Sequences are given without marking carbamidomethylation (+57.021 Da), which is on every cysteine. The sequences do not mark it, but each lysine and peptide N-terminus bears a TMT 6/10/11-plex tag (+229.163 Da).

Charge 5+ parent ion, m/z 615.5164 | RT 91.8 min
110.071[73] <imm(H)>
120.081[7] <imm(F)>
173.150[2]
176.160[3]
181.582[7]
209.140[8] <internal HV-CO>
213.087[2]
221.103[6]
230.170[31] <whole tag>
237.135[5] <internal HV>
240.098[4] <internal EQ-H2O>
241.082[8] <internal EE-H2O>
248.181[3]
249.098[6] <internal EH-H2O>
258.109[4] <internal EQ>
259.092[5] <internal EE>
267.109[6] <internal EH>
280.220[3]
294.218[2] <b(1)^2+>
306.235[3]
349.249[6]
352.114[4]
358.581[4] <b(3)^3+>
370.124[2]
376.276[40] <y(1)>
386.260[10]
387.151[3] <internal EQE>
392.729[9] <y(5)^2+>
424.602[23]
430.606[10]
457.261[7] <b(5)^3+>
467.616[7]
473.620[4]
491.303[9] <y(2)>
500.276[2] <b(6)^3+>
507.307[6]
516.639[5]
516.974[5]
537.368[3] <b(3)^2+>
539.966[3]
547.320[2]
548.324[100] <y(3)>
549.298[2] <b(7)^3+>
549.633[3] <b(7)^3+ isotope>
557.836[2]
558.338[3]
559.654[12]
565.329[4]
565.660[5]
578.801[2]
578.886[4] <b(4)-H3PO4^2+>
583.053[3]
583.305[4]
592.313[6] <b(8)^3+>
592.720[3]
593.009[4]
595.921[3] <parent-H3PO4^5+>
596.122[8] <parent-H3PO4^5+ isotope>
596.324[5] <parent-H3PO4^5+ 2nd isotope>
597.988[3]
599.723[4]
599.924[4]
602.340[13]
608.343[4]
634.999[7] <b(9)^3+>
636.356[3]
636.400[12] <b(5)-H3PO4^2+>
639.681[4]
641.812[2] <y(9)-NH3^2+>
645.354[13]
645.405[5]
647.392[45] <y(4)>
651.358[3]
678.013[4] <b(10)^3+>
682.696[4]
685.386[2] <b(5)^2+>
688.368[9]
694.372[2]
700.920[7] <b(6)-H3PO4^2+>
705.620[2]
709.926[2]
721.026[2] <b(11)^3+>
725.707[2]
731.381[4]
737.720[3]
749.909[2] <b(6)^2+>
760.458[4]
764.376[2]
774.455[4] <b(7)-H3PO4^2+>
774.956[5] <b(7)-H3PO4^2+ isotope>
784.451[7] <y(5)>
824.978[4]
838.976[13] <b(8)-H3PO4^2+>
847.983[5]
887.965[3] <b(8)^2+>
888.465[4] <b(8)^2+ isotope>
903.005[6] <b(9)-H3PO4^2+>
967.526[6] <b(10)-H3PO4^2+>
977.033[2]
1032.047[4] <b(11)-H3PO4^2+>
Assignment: KKET[Phospho]DEFEQEEEHVGDK
Reliability: firm
Molecular formula: C119[13C]16H214N27[15N]4O47P
Calculated monoisotopic mass: 3072.5464 Da
Error: -0.3 ppm
Intensity explained: 66%
Cleavages seen: 14 of 16
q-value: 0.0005
Protein: WD repeat-containing protein, putative (PF3D7_1228800, Q8I5D0)
Position in protein: 1709-1725
Observed mass: 3072.546 Da
Stretches of unproven order: K2-E3, T4-D5

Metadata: The sample under study is from Plasmodium falciparum 3D7. The sample: strain: 3D7 DiCre PP7-HA:loxP; material: schizonts (saponin-lysed parasite pellet); medium: RPMI 1640 with Albumax II in human erythrocytes; extract: SMOAC phosphopeptide enrichment, basic reversed-phase fractionation; tmt channels: vehicle (DMSO) vs rapamycin-induced PP7 disruption, 5 each; fraction: fraction 4. Peptides were produced with trypsin as the protease. For these measurements the instrument was Orbitrap Eclipse and fragmentation was done by HCD.